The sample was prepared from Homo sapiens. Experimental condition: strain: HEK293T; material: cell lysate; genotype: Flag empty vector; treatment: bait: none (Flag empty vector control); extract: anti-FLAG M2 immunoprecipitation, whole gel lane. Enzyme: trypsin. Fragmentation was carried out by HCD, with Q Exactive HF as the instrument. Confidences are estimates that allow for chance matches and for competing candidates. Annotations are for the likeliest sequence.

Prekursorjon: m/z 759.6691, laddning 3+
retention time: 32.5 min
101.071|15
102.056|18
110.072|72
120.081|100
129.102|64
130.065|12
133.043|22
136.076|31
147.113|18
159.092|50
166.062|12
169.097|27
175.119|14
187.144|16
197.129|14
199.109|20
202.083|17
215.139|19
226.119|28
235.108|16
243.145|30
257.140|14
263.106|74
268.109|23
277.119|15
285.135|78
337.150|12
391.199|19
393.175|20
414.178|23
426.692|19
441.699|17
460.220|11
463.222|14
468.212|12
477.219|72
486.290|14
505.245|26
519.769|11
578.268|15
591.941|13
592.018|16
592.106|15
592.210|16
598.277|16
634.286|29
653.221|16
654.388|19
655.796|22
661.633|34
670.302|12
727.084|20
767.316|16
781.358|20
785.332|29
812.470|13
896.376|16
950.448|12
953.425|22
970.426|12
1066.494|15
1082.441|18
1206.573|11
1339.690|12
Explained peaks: [(263.106, "y2"), (391.199, "y3"), (505.245, "y4"), (634.286, "y5"), (781.358, "y6"), (896.376, "y7"), (1082.441, "y9"), (285.135, "b2"), (414.178, "b3"), (785.332, "b6"), (393.175, "b6²⁺"), (441.699, "b7²⁺"), (953.425, "b8"), (477.219, "b8²⁺"), (1066.494, "b9"), (598.277, "b10²⁺"), (655.796, "b11²⁺"), (199.109, "y2-CH4SO"), (767.316, "b6-H2O"), (468.212, "b8-H2O²⁺"), (257.140, "a2"), (169.097, "int. PA"), (243.145, "int. NK"), (277.119, "int. EF"), (102.056, "imm. E"), (110.072, "imm. H"), (120.081, "imm. F")]
Candidates, best first:
1) FHEFHSPALEDADFENKPM(+15.99) [98%]
Molecular formula: C102H141N25O33S
Mass error: +0.5 ppm
Explained intensity: 55%
Cleavages seen: 14 of 18
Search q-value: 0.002
Source protein: EH domain-containing protein 4 (EHD4, Q9H223)
Observed mass: 2275.985 Da
Cleavage: one end was not made by the enzyme
Residues whose order the peaks leave open: F1-H2, F4-S6, P18-M19